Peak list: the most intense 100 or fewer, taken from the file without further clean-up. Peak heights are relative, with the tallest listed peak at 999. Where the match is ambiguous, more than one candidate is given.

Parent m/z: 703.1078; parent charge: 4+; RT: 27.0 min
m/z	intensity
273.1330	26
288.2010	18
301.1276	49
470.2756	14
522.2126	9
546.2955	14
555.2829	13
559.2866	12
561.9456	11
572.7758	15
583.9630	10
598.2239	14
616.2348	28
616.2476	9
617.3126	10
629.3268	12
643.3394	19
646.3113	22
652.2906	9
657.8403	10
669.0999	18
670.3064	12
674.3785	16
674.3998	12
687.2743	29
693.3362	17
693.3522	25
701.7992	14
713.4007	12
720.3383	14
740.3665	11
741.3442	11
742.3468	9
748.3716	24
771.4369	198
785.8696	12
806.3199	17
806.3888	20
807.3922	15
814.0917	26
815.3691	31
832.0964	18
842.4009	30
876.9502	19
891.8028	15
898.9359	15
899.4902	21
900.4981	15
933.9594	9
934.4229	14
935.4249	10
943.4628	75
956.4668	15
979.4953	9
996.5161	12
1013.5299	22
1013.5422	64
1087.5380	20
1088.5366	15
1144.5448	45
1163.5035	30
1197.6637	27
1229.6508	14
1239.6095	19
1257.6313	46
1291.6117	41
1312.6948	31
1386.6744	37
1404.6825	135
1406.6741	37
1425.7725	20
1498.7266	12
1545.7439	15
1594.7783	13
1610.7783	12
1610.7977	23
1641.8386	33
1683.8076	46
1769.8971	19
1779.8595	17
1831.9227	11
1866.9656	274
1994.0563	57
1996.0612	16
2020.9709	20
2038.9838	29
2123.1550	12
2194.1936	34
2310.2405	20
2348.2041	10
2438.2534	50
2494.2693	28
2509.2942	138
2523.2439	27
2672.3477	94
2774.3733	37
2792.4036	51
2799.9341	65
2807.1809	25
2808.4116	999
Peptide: HYAEDAKKPQSEIDAINQPKEEIR
Estimated probability: 0.99
Could also be: none
PTMs: none
Molecular formula: C121H193N35O42
Precursor mass error: -0.8 ppm
Explained intensity: 40%
Backbone bonds with an ion: 19 of 23
Peaks accounted for: 288.20 = y2, 546.30 = y4, 674.38 = y5, 771.44 = y6, 899.49 = y7, 1013.54 = y8, 1197.66 = y10, 1312.69 = y11, 1425.77 = y12, 713.40 = y12^2, 1641.84 = y14, 1769.90 = y15, 1866.97 = y16, 2123.16 = y18, 2194.19 = y19, 2438.25 = y21, 2509.29 = y22, 2672.35 = y23, 301.13 = b2, 616.23 = b5, 687.27 = b6, 815.37 = b7, 943.46 = b8, 1683.81 = b15, 842.40 = b15^2, 561.95 = b15^3, 898.94 = b16^2, 2038.98 = b18, 996.52 = y8-NH3, 876.95 = y15-NH3^2, 598.22 = b5-H2O, 740.37 = b13-H2O^2, 1594.78 = b14-H2O, 1779.86 = b16-NH3, 2020.97 = b18-H2O, 273.13 = a2, 670.31 = internal PQSEID, 900.50 = y7 M+1

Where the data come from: Taxonomy: Chryseobacterium nematophagum. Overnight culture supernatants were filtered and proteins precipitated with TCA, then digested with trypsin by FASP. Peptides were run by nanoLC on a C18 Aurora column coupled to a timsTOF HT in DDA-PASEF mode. Sample conditions: material: culture supernatant (secreted proteins); genotype: wild type; time: overnight culture; extract: TCA precipitation. Enzymatic digestion was performed using trypsin. For these measurements the instrument was timsTOF HT.